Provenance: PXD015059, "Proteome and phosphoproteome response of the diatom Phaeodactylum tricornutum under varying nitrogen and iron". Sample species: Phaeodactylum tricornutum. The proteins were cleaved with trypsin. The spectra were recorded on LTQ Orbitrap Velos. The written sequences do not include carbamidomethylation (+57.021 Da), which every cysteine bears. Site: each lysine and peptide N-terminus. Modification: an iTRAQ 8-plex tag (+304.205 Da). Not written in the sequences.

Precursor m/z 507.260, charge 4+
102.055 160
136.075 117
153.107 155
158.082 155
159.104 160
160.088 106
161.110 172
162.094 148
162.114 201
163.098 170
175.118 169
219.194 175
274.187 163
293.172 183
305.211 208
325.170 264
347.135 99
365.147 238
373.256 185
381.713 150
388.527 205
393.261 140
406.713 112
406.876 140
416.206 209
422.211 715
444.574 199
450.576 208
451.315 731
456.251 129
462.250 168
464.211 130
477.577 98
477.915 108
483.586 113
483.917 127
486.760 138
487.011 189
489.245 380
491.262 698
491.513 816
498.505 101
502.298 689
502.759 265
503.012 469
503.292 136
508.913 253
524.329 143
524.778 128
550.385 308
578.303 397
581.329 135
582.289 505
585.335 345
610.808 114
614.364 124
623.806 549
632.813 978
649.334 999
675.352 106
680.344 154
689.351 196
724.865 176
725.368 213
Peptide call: GSEPHVHDTIM[+15.9949]EVVR
Probability correct: 99%
PTMs: oxidation on M11
Chemical formula: C79[13C]7H140N25[15N]O28S
Calculated monoisotopic mass: 2025.0256 Da
Backbone bonds with an ion: 12 of 14
Protein's organism: Phaeodactylum tricornutum
Precursor neutral mass: 2025.011 Da
Residues whose order the peaks leave open: G1-E3
Ions assigned:
649.334: y5
632.813: b9^2
491.513: precursor-CH4SO^4 iso1
422.211: b9^3
491.262: precursor-CH4SO^4
502.298: y4
623.806: b9-H2O^2
582.289: b8^2
503.012: precursor-NH3^4
578.303: b3
585.335: y5-CH4SO
502.759: precursor-H2O^4
325.170: y5^2
508.913: b11^3
725.368: y12^2 iso1
305.211: tag ion
388.527: b8^3
689.351: b10^2
373.256: y3
293.172: y5-CH4SO^2
724.865: y12^2
175.118: y1
274.187: y2
102.055: Imm-E
680.344: b10-H2O^2
381.713: y6^2
456.251: b6^2
524.778: b7^2
483.917: y12^3 iso1
483.586: y12^3
406.713: b5^2
675.352: b4